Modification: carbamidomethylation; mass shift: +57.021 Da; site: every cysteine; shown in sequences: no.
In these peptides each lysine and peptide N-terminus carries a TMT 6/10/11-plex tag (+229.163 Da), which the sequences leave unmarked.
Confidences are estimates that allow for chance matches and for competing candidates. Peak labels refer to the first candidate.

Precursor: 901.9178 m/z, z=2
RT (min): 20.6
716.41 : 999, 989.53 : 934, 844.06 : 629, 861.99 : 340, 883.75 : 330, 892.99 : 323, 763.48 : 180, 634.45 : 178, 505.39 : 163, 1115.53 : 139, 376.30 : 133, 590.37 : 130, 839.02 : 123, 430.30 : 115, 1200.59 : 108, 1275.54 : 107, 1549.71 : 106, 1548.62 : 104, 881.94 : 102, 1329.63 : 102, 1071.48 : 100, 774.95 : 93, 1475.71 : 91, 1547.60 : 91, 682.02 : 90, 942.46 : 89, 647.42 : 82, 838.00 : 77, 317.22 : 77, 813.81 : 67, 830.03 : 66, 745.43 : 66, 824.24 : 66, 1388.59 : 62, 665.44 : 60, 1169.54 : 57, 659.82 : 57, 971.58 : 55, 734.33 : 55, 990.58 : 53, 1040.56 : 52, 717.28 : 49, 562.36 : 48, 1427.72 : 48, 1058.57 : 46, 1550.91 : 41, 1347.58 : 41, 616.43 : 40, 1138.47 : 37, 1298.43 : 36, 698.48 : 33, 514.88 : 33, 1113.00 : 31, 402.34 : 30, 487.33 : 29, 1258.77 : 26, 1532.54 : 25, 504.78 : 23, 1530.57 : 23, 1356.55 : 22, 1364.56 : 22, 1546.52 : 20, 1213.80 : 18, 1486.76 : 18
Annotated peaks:
b5-H3PO4+	716.41
y6+	989.53
precursor-H2O++	892.99
y4+	763.48
y3+	634.45
y2+	505.39
y8-H3PO4+	1115.53
y1+	376.30
b3+	590.37
b2+	430.30
b9-H3PO4+	1200.59
y9-H3PO4+	1275.54
b10-H3PO4+	1329.63
b8-H3PO4+	1071.48
b7-H3PO4+	942.46
b4+	647.42
b1+	317.22
y4-H2O+	745.43
y10-H3PO4+	1388.59
b8+	1169.54
y6-H2O+	971.58
y6+ M+1	990.58
b7+	1040.56
b5-H3PO4+ M+1	717.28
a3+	562.36
b10+	1427.72
y7-H3PO4+	1058.57
y3-H2O+	616.43
y7-H2O+	1138.47
b9+	1298.43
a2+	402.34
y2-H2O+	487.33
y9-NH3+	1356.55
y10+	1486.76
Interpretation: SLCGS[+79.9663]PEEEEK
Conf.: very high
Other contenders: none
Modified residues: phosphorylation on S5; Theoretical neutral mass: 1801.8211 Da; Mass error: -0.0 ppm; Share of listed intensity explained: 62%; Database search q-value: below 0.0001; From protein: Nck-associated protein 5 (NCKAP5, O14513); Observed mass: 1801.821 Da; Order not shown by the fragments: P6-E7

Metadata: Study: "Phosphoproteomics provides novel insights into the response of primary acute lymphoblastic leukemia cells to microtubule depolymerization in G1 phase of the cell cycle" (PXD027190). Sampled organism(s): Homo sapiens. RIPA lysis, FASP trypsin/LysC digestion, TMT10-plex labelling, TiO2 and Fe-NTA phosphopeptide enrichment, basic pH RP fractionation into 18 super-fractions, nanoLC C18, Orbitrap Fusion Lumos SPS-MS3. Sample details: strain: ALL-5 primary acute lymphoblastic leukemia cells; material: cells (G1 phase, elutriated); health: acute lymphoblastic leukemia; medium: Iscove's Modified Dulbecco's Medium with supplements; extract: phosphopeptide enriched (TiO2 and Fe-NTA). enzyme=trypsin. Analysis was carried out on Orbitrap Fusion Lumos. Fragment masses are of low resolution, good to about 0.5 m/z.